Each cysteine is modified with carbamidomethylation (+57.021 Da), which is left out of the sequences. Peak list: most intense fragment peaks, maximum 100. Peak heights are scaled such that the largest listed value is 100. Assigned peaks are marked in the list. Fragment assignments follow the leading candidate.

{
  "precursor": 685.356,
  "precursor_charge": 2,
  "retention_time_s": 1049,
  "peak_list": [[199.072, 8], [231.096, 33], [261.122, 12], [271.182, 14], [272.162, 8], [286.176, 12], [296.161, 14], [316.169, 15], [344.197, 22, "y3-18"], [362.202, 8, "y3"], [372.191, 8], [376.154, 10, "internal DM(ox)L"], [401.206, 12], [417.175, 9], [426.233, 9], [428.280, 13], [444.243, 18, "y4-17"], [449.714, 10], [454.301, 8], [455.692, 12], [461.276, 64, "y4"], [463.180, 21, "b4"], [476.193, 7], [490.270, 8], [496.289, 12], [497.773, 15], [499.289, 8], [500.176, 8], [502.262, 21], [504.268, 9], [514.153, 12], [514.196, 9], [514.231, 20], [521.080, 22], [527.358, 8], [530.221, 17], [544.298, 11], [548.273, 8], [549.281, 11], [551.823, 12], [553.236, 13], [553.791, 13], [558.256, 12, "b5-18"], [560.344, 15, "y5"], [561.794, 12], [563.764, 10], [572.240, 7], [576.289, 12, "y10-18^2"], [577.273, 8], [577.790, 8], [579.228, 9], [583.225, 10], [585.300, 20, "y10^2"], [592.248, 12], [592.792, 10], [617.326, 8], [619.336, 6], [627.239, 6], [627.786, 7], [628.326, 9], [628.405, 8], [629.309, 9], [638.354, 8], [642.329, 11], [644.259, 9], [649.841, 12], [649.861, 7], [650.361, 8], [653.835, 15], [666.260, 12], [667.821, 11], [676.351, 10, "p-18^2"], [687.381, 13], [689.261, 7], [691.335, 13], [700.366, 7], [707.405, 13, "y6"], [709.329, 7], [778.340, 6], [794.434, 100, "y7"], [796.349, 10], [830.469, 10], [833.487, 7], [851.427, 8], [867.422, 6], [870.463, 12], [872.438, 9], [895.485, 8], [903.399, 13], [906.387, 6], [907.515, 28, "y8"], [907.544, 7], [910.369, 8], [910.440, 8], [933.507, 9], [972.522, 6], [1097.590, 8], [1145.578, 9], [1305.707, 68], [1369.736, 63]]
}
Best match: LSDM(ox)LSFVVQSK (confidence 99%)
PTMs: oxidation on M4
Elemental formula: C60H100N14O20S
Calculated monoisotopic mass: 1368.6959 Da
Cleavages seen: 7 of 11
Source protein: ATP-dependent bile acid permease (YBT1, P32386)
Organism: Saccharomyces cerevisiae
Order not shown by the fragments: L1-S2, D3-M4, Q10-K12

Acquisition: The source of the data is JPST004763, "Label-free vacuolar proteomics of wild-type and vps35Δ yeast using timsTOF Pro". Sample source (organism): Saccharomyces cerevisiae. Recorded for this sample: strain: BY4741; material: isolated vacuoles; genotype: wild type; time: stationary phase. Proteins were subjected to digestion with trypsin. Instrument used: timsTOF Pro.